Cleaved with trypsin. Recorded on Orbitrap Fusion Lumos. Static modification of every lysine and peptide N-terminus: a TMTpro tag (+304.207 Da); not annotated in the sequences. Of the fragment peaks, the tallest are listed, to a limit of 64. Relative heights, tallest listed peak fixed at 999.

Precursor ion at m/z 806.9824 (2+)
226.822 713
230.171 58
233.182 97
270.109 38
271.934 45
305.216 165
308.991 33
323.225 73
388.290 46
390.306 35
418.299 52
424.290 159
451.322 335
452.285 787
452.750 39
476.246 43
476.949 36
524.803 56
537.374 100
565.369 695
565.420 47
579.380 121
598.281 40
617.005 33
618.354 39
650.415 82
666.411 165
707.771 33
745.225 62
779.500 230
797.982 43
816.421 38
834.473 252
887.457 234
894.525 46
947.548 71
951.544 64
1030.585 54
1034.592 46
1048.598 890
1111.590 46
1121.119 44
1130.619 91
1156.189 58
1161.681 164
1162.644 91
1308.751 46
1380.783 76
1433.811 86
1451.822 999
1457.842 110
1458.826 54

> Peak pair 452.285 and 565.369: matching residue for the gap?
It works out to 113.084, which fits leucine or isoleucine (L/I) (residue mass 113.084).

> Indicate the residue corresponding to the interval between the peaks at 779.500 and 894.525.
The step is 115.025; aspartate (D) has residue mass 115.027 and matches it.

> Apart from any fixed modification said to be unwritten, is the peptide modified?
No.

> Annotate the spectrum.
451.322 (y1 +K) | 579.380 (y2 +Q) | 666.411 (y3 +S) | 779.500 (y4 +L) | 894.525 (y5 +D) | 951.544 (y6 +G) | 1048.598 (y7 +P) | 524.803 (y7++) | 1161.681 (y8 +L) | 452.285 (b1 +F) | 565.369 (b2 +L) | 834.473 (b5 +PGD) | 947.548 (b6 +L) | 1034.592 (b7 +S) | 1162.644 (b8 +Q) | 1030.585 (y7-H2O) | 424.290 (a1) | 537.374 (a2) | 797.982 (p-H2O++) | 270.109 (int. PGD) | 598.281 (int. PGDLSQ) | 305.216 (tag ion)

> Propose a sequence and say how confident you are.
{"FLPGDLSQK": "firm, 99%"}

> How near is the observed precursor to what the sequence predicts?
Expected m/z 806.9813; deviation +1.3 ppm.

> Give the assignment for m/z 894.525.
You are looking at y5 at m/z 894.525, which corresponds to the last 5 residues (DLSQK), charge 1+.

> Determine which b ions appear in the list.
b1, b2, b5, b6, b7 and b8.